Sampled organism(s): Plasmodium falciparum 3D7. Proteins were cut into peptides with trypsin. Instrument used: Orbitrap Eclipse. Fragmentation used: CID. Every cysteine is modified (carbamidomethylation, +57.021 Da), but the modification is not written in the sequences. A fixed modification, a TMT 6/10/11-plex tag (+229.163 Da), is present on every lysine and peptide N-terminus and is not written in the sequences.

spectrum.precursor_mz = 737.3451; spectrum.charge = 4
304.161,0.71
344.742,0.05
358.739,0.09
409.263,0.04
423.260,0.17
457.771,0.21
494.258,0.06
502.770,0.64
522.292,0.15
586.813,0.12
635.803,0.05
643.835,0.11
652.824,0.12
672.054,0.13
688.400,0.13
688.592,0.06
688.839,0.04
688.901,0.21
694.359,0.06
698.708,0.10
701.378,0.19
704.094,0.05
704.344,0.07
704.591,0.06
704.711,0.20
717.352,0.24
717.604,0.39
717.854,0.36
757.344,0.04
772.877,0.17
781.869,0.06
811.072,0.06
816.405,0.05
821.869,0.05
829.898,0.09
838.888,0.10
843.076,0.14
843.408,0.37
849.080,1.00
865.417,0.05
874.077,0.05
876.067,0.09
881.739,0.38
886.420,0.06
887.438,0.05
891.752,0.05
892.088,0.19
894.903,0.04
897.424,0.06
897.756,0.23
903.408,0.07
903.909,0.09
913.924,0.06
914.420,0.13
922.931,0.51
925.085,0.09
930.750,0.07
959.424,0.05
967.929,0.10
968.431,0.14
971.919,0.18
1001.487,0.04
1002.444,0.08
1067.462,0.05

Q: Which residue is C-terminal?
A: Arginine (R).

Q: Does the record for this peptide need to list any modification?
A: Modified: yes (phosphorylation on S4).

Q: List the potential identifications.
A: KEES[Phospho]EENEENADNNKDER
Chance of being right: 0.99

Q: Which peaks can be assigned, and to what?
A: [(304.161, "y2"), (502.770, "y6(2+)"), (922.931, "b12-98(2+)"), (881.739, "b16(3+)"), (717.854, "y10(2+) M+1"), (717.352, "y10(2+)"), (457.771, "b4-98(2+)"), (701.378, "DNNK internal"), (971.919, "b12(2+)"), (423.260, "b3(2+)"), (772.877, "b9-98(2+)"), (522.292, "b5-98(2+)"), (968.431, "y14(2+) M+1"), (652.824, "y9(2+)"), (586.813, "b6-98(2+)"), (643.835, "b7-98(2+)"), (838.888, "y12(2+)"), (967.929, "y14(2+)"), (358.739, "b2(2+)"), (829.898, "b10-98(2+)"), (903.909, "y13(2+) M+1"), (1002.444, "y15-98(2+)"), (903.408, "y13(2+)"), (494.258, "y6-17(2+)"), (781.869, "y11(2+)"), (959.424, "y14-17(2+)"), (821.869, "b9(2+)"), (865.417, "b11-98(2+)"), (635.803, "b6(2+)"), (757.344, "b8(2+)"), (894.903, "y13-17(2+)")]

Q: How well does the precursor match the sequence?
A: With a calculated m/z of 737.3447, the error comes to +0.6 ppm.

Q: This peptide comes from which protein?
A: Ubiquitin carboxyl-terminal hydrolase, putative (PF3D7_0726500, Q8IBJ1), residues 1395 to 1412.

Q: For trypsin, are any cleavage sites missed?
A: The count is 2, after K1 and K15.

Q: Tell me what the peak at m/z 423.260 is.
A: The annotation at m/z 423.260 is b3(2+), which stands for the first 3 residues (KEE), charge 2+.